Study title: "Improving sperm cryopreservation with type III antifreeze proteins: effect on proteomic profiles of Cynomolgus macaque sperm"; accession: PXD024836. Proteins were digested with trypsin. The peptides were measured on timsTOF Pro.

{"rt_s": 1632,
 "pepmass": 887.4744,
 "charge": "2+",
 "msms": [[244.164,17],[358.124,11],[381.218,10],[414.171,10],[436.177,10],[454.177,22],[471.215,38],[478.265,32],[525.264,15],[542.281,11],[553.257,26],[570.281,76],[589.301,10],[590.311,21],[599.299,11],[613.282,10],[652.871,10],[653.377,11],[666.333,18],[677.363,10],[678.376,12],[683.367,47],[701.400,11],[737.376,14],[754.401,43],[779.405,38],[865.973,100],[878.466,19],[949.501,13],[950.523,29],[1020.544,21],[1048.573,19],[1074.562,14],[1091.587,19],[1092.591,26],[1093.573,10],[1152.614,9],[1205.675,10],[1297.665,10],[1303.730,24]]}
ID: DGANIVIAAK[+43.0058]TAQPHPK, probability 0.40; else anything else, probability 0.60
Observed mass: 1772.934 Da
Explained peaks:
244.16 y2
381.22 y3
471.22 b5
478.27 y4
553.26 b6-NH3
570.28 b6
589.30 y5-NH3
666.33 b7-NH3
677.36 y6
683.37 b7
737.38 b8-NH3
754.40 b8
878.47 precursor-H2O^2
949.50 y8
1020.54 y9
1074.56 y10-NH3
1091.59 y10
1303.73 y12